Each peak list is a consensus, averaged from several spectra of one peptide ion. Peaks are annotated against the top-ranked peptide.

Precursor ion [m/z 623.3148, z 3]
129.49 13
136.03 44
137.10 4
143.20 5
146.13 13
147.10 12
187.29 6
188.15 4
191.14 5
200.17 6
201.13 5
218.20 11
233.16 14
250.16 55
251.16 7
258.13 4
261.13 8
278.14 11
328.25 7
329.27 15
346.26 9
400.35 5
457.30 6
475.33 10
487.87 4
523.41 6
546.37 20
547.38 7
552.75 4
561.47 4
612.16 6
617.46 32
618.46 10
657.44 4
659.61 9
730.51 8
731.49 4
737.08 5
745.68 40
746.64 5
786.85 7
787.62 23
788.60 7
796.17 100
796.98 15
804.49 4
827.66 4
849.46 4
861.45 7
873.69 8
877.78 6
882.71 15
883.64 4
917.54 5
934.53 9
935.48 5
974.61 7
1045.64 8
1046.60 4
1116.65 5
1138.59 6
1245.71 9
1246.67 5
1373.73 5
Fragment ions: 136.03 -> imm Y; 200.17 -> y2-H2O; 218.20 -> y2; 250.16 -> a2; 261.13 -> b2-NH3; 278.14 -> b2; 328.25 -> y3-H2O; 329.27 -> y3-NH3; 346.26 -> y3; 457.30 -> y4-H2O; 475.33 -> y4; 546.37 -> y5; 547.38 -> y5 13C; 659.61 -> y12²⁺; 730.51 -> y7; 731.49 -> y7 13C; 745.68 -> y14²⁺; 787.62 -> y8 or y15-NH3²⁺; 796.17 -> y15²⁺; 861.45 -> b16²⁺; 877.78 -> y16²⁺; 934.53 -> y9 or b8; 1138.59 -> b10
Best hit: NYTGDRLNFGLAAEQAK - high, 99%
Modifications: none
Monoisotopic mass: 1866.9224 Da
Cleavages seen: 10 of 16

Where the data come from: The sample comes from Zea mays. Fragmentation type: HCD. Fragment m/z values are accurate only to about 0.5.